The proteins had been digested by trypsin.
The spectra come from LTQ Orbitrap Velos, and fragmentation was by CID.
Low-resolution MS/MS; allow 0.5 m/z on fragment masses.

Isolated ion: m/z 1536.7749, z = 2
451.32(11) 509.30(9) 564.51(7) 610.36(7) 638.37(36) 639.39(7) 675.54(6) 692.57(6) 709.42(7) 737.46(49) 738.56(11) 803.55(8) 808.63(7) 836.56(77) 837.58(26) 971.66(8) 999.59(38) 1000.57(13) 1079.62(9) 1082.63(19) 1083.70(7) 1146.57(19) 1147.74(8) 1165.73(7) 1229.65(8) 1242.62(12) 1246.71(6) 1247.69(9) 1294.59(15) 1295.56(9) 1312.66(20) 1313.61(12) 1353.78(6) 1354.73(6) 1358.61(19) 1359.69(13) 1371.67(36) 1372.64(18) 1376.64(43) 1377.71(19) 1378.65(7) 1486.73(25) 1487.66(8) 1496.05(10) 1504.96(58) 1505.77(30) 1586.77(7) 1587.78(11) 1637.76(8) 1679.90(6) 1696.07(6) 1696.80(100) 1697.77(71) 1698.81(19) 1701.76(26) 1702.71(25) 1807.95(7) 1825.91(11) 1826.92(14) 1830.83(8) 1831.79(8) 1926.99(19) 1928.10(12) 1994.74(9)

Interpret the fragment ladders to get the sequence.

The precursor's neutral mass is 3071.535 Da, given m/z 1536.7749 and charge 2+.

y ladder as read from the C-terminus, with water plus a proton (19.018) as the base:
y1 451.32: +432.30 = K(+304.21)
y2 564.51: +113.19 = L/I
y3 692.57: +128.06 = Q
y 1079.62: +387.05 = a stretch of undetermined residues
y 1242.62: +163.00 = Y
y 1371.67: +129.05 = E
y 1486.73: +115.06 = D
y 1696.80: +210.07 = a gap consistent with L/I + P
y 1825.91: +129.11 = E
y 1926.99: +101.08 = T
Step from the last y ion to MH+: 1145.55 = a stretch of undetermined residues

Here is the b series, read from the N-terminus and starting from a proton (1.007):
b2 509.30: +508.29 = a gap consistent with F + G, or G + M(+15.99), after taking off the terminal +304.21
b3 638.37: +129.07 = E
b4 737.46: +99.09 = V
b5 836.56: +99.10 = V
b6 999.59: +163.03 = Y
b7 1146.57: +146.98 = possibly F, or M(+15.99)
b8 1247.69: +101.12 = T
b9 1376.64: +128.95 = E
b11 1586.77: +210.13 = a gap consistent with L/I + P
b12 1701.76: +114.99 = D
b13 1830.83: +129.07 = E

From these steps alone: (508.29 Da)EVVY(146.98 Da)TE(210.13 Da)DEY(387.05 Da)QLK[+304.2054]. Any L could be I.

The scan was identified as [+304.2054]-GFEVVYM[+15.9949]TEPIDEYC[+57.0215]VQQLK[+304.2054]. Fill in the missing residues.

Gap 508.29 -> [+304.2054]-GF (508.295)
Gap 146.98 -> M[+15.9949] (147.035)
Gap 210.13 -> PI (210.137)
Gap 387.05 -> C[+57.0215]VQ (387.158)
Calculated mass 3071.545 Da; observed 3071.535 Da.

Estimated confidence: very high
Fragment assignments: 451.32 [y1+]; 509.30 [b2+]; 564.51 [y2+]; 610.36 [a3+]; 638.37 [b3+]; 639.39 [b3+ iso1]; 675.54 [y3-NH3+]; 692.57 [y3+]; 709.42 [a4+]; 737.46 [b4+]; 738.56 [b4+ iso1]; 803.55 [y4-NH3+]; 808.63 [a5+]; 836.56 [b5+]; 837.58 [b5+ iso1]; 971.66 [a6+]; 999.59 [b6+]; 1000.57 [b6+ iso1]; 1079.62 [y6+]; 1146.57 [b7+]; 1147.74 [b7+ iso1]; 1229.65 [b8-H2O+]; 1242.62 [y7+]; 1247.69 [b8+]; 1353.78 [y8-H2O+]; 1354.73 [y8-NH3+]; 1358.61 [b9-H2O+]; 1359.69 [b9-H2O+ iso1]; 1371.67 [y8+]; 1372.64 [y8+ iso1]; 1376.64 [b9+]; 1377.71 [b9+ iso1]; 1486.73 [y9+]; 1487.66 [y9+ iso1]; 1586.77 [b11+]; 1679.90 [y11-NH3+]; 1696.80 [y11+]; 1697.77 [y11+ iso1]; 1701.76 [b12+]; 1702.71 [b12+ iso1]; 1807.95 [y12-H2O+]; 1825.91 [y12+]; 1826.92 [y12+ iso1]; 1830.83 [b13+]; 1831.79 [b13+ iso1]; 1926.99 [y13+]; 1928.10 [y13+ iso1]